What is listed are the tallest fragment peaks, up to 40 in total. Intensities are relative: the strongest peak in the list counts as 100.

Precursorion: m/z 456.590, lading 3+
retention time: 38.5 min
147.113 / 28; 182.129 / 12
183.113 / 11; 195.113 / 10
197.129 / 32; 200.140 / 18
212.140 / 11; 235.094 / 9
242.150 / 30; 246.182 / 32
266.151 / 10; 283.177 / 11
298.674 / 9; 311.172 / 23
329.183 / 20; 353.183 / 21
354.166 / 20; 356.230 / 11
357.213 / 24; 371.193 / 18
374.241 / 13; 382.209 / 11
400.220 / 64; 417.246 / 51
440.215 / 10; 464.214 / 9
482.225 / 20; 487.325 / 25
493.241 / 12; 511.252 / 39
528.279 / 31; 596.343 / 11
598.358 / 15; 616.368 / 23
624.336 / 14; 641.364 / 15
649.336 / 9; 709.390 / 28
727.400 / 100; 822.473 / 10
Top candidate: KAEAQLQ[Ammonia-loss]ELQVK 90%
Mods: ammonia loss on Q7 | Chemical formula: C60H102N16O20 | Calculated monoisotopic mass: 1366.7456 Da | Intensity explained: 78% | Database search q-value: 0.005 | From protein: Myosin-9 isoform X1 (myh9b, A0AC58J082) | Position in protein: 1252-1263 | Protein's organism: Danio rerio | Precursor neutral mass: 1366.748 Da
Peak assignments:
mz,ion
147.113,y1
182.129,b2-H2O
183.113,b2-NH3
200.140,b2
242.150,internal-QL
246.182,y2
311.172,b3-H2O
329.183,b3
353.183,internal-QLQ[Ammonia-loss]
354.166,internal-LQ[Ammonia-loss]E
356.230,y3-H2O
357.213,y3-NH3
371.193,internal-ELQ
374.241,y3
382.209,b4-H2O
400.220,b4
482.225,internal-QLQ[Ammonia-loss]E
487.325,y4
511.252,b5-NH3
528.279,b5
598.358,y5-H2O
616.368,y5
624.336,b6-NH3
641.364,b6
709.390,y6-H2O
727.400,y6
822.473,y7-H2O

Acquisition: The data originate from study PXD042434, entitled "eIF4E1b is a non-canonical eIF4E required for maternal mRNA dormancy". Material from Danio rerio was analysed. enzyme=trypsin. Fragmentation technique: HCD.